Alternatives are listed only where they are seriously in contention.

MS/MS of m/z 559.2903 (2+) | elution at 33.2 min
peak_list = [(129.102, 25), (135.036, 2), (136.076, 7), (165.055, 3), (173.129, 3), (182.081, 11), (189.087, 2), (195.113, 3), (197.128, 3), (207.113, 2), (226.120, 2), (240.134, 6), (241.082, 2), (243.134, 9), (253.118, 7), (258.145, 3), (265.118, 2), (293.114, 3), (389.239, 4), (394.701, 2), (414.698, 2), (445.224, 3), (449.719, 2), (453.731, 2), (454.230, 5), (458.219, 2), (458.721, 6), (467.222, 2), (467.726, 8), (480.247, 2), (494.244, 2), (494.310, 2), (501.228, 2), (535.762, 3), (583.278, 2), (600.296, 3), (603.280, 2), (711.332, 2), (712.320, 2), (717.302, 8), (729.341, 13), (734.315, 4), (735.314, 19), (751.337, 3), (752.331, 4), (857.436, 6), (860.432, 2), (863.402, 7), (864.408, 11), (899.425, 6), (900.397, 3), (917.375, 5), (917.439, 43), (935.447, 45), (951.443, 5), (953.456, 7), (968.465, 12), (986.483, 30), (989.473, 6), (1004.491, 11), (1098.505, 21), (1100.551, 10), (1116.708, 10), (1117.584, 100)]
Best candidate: KEQDVEKEL
Assignment confidence: 99%
Lower-ranked matches: -
Formula: C47H80N12O19; Mass error: -0.2 ppm; Intensity explained: 19%; Bond coverage: 7 of 8; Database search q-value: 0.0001; Organism: Homo sapiens; Neutral mass: 1116.566 Da; Order not fixed by the main ion series: Q3-D4
Annotated peaks:
986.48 → b(8)
729.34 → b(6)
968.47 → b(8)-H2O
243.13 → y(2)-H2O
989.47 → y(8)
857.44 → b(7)
240.13 → b(2)-H2O
389.24 → y(3)
600.30 → b(5)
258.15 → b(2)
711.33 → b(6)-H2O
712.32 → b(6)-NH3
860.43 → y(7)
583.28 → b(5)-NH3
501.23 → b(4)

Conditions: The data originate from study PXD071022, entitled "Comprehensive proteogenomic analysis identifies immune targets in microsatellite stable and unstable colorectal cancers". The sample was taken from Homo sapiens. Sample conditions: material: primary tumor tissue (sigmoid colon); clinical group: colon adenocarcinoma; extract: HLA class I peptides (W6/32 immunoprecipitation). The peptides under study were measured in the absence of a protease digestion step. Instrument used: Orbitrap Ascend.